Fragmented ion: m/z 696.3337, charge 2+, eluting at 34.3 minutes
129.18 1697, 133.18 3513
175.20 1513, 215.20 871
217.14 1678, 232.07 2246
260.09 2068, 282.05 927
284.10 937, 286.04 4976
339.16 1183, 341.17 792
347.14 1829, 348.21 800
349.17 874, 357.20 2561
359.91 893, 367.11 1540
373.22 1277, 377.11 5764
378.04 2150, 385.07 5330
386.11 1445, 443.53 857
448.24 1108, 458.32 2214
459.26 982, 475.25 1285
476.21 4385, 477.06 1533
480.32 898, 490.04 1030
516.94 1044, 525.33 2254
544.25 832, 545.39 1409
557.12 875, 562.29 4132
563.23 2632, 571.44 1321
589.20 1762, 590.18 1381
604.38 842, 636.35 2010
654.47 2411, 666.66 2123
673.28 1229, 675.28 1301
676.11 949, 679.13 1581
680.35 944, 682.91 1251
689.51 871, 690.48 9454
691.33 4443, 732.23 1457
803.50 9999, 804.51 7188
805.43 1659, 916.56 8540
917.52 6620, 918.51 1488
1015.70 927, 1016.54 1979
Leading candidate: TDC[Carbamidomethyl]VIIQSQGDR
Match probability: 0.99
Close rivals: none
Error: +1.3 ppm
Intensity explained: 43%
Cleavages seen: 9 of 11
Fragment annotation:
129.18 1697 (n/a), 133.18 3513 (n/a)
175.20 1513 (y(1)), 215.20 871 (n/a)
217.14 1678 (b(2)), 232.07 2246 (n/a)
260.09 2068 (n/a), 282.05 927 (n/a)
284.10 937 (n/a), 286.04 4976 (n/a)
339.16 1183 (n/a), 341.17 792 (n/a)
347.14 1829 (y(3)), 348.21 800 (n/a)
349.17 874 (a(3)), 357.20 2561 (n/a)
359.91 893 (n/a), 367.11 1540 (n/a)
373.22 1277 (n/a), 377.11 5764 (b(3))
378.04 2150 (n/a), 385.07 5330 (n/a)
386.11 1445 (n/a), 443.53 857 (n/a)
448.24 1108 (a(4)), 458.32 2214 (b(4)-H2O or y(4)-NH3)
459.26 982 (n/a), 475.25 1285 (y(4))
476.21 4385 (b(4)), 477.06 1533 (b(4) iso1)
480.32 898 (n/a), 490.04 1030 (n/a)
516.94 1044 (n/a), 525.33 2254 (n/a)
544.25 832 (y(5)-H2O), 545.39 1409 (n/a)
557.12 875 (n/a), 562.29 4132 (y(5))
563.23 2632 (n/a), 571.44 1321 (n/a)
589.20 1762 (b(5)), 590.18 1381 (n/a)
604.38 842 (n/a), 636.35 2010 (n/a)
654.47 2411 (n/a), 666.66 2123 (n/a)
673.28 1229 (y(6)-NH3), 675.28 1301 (n/a)
676.11 949 (n/a), 679.13 1581 (n/a)
680.35 944 (n/a), 682.91 1251 (n/a)
689.51 871 (n/a), 690.48 9454 (y(6))
691.33 4443 (y(6) iso1), 732.23 1457 (n/a)
803.50 9999 (y(7)), 804.51 7188 (n/a)
805.43 1659 (n/a), 916.56 8540 (y(8))
917.52 6620 (n/a), 918.51 1488 (n/a)
1015.70 927 (y(9)), 1016.54 1979 (n/a)

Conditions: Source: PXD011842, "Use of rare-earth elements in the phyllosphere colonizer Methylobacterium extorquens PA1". Origin (species): Methylorubrum extorquens PA1. The sample: strain: PA1; material: bacterial cells. Peptides were generated by digestion with trypsin. Fragment spectra were generated by HCD and measured on Orbitrap Fusion. Fragment m/z values are accurate only to about 0.5.